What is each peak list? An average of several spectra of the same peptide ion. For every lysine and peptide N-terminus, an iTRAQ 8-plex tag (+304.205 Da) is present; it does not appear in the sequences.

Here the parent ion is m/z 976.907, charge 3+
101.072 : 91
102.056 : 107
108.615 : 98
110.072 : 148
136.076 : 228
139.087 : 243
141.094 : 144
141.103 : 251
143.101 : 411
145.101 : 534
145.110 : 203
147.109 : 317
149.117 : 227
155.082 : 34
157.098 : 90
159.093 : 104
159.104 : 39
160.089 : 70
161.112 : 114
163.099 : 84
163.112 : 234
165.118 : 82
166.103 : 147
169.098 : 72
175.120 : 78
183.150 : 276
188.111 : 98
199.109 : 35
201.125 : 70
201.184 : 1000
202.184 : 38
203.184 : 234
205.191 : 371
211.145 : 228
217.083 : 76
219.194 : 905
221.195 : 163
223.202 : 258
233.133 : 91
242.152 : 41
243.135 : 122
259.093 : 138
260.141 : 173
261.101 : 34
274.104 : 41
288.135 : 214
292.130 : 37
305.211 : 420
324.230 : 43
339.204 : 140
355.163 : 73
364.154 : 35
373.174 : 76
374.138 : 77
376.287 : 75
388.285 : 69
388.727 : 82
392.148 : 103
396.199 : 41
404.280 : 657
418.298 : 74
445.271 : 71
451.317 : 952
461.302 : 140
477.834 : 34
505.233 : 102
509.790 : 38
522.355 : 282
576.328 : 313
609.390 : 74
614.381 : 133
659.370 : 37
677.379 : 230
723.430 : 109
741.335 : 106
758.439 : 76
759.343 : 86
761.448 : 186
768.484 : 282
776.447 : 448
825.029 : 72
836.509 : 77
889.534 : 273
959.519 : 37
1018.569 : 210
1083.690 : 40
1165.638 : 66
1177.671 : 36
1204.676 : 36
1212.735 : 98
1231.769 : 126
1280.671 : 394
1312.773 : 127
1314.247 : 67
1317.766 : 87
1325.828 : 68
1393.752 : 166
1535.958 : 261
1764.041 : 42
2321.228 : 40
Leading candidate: VGDTVIEFDLPLLEEKAK
Est. probability: 99%
Assigned peaks:
y1: 451.317
y2: 522.355
y3 2+: 477.834
y4: 1083.690
y5: 1212.735
y6: 1325.828
y8: 1535.958
y8 2+: 768.484
y9 2+: 825.029
y10: 1764.041
b1: 404.280
b2: 461.302
b3: 576.328
b4: 677.379
b5: 776.447
b6: 889.534
b7: 1018.569
b8: 1165.638
b9: 1280.671
b10: 1393.752
b4-H2O: 659.370
b5-H2O: 758.439
a1: 376.287
int. GDT: 274.104
int. LPL: 324.230
int. GDTV: 373.174
int. EFD-H2O: 374.138
int. EFD: 392.148
int. IEFD: 505.233
imm(E): 102.056
cleaved tag: 305.211

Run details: The sample was sourced from Escherichia coli. Tandem mass spectra were obtained by HCD.